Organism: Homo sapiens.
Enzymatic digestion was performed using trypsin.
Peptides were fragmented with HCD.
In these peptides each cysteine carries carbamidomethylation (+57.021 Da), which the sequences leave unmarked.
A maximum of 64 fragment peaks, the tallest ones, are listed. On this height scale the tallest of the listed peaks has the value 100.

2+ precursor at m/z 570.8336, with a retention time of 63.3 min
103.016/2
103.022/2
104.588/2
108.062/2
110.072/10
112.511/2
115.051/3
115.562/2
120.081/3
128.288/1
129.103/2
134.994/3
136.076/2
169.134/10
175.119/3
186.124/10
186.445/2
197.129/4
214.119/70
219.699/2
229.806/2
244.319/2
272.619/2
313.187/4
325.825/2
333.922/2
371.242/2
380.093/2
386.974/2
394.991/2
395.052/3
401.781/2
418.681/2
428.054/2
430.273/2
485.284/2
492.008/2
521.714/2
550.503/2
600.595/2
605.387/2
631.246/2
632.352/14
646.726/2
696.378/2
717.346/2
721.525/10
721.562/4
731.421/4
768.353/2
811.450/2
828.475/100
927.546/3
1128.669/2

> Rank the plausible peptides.
[Carbamyl]-AVVPVFNPVR - 0.99

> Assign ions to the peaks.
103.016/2 unassigned
103.022/2 unassigned
104.588/2 unassigned
108.062/2 unassigned
110.072/10 unassigned
112.511/2 unassigned
115.051/3 b1
115.562/2 unassigned
120.081/3 F immonium
128.288/1 unassigned
129.103/2 unassigned
134.994/3 unassigned
136.076/2 unassigned
169.134/10 int. VP-28
175.119/3 y1
186.124/10 a2
186.445/2 unassigned
197.129/4 int. VP
214.119/70 b2
219.699/2 unassigned
229.806/2 unassigned
244.319/2 unassigned
272.619/2 unassigned
313.187/4 b3
325.825/2 unassigned
333.922/2 unassigned
371.242/2 y3
380.093/2 unassigned
386.974/2 unassigned
394.991/2 unassigned
395.052/3 unassigned
401.781/2 unassigned
418.681/2 unassigned
428.054/2 unassigned
430.273/2 unassigned
485.284/2 y4
492.008/2 unassigned
521.714/2 unassigned
550.503/2 unassigned
600.595/2 unassigned
605.387/2 unassigned
631.246/2 unassigned
632.352/14 y5
646.726/2 unassigned
696.378/2 unassigned
717.346/2 unassigned
721.525/10 unassigned
721.562/4 unassigned
731.421/4 y6
768.353/2 unassigned
811.450/2 y7-17
828.475/100 y7
927.546/3 y8
1128.669/2 unassigned

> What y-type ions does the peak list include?
y1, y3, y4, y5, y6, y7 and y8.

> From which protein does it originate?
PiggyBac transposable element-derived protein 1 (PGBD1, Q96JS3), residues 203 to 212.

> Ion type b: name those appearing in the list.
b1, b2 and b3.